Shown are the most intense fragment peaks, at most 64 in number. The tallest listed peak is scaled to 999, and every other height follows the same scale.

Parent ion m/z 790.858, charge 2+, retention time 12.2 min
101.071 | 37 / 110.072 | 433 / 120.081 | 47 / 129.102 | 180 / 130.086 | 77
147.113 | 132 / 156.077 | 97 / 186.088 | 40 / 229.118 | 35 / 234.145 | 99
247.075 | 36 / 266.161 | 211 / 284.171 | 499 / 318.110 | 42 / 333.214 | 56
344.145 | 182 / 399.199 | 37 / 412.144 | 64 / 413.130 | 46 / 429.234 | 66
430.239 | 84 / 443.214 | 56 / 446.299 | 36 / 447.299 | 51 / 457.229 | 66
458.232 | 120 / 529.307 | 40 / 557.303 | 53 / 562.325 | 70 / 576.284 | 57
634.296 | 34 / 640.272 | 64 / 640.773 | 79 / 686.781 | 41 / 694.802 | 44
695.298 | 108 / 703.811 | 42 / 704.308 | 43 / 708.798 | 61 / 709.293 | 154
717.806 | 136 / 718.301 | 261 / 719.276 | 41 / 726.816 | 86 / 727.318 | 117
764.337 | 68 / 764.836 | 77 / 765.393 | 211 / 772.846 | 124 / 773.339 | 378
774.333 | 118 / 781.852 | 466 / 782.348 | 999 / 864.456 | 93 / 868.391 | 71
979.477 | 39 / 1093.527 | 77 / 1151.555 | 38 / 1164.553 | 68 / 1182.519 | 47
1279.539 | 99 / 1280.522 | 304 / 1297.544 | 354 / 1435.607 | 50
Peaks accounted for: y1 +K 147.113 | y2 +H 284.171 | y3 +D 399.199 | y9 1151.555 | y9 2+ 576.284 | b2 +QG 186.088 | b10 1182.519 | b11 +D 1297.544 | b12 2+ +H 717.806 | y1-H2O 129.102 | y1-NH3 130.086 | y2-H2O 266.161 | b4-H2O 412.144 | b4-NH3 413.130 | b11-H2O 1279.539 | b11-NH3 1280.522 | b11-H2O 2+ 640.272 | b12-H2O 2+ 708.798 | b12-NH3 2+ 709.293 | a1 101.071 | precursor-H2O 2+ 781.852 | precursor-NH3 2+ 782.348 | immonium H 110.072 | immonium F 120.081 | b11-H2O 2+ M+1 640.773
Proposed peptide: QGEDFSRTFNDHK, 0.99
Mods: none
Chemical formula: C67H97N21O24
Theoretical neutral mass: 1579.7015 Da
Protein match: Golgi integral membrane protein 4 (GOLIM4, O00461)
Residues: 142-154
Measured neutral mass: 1579.701 Da
Order not fixed by the main ion series: Q1-G2, E3-D4, F5-N10

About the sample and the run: The sample under study is from Homo sapiens. Recorded for this sample: method: Q Exactive, LC-MS/MS. The protease here was trypsin. How were the ions fragmented? By HCD.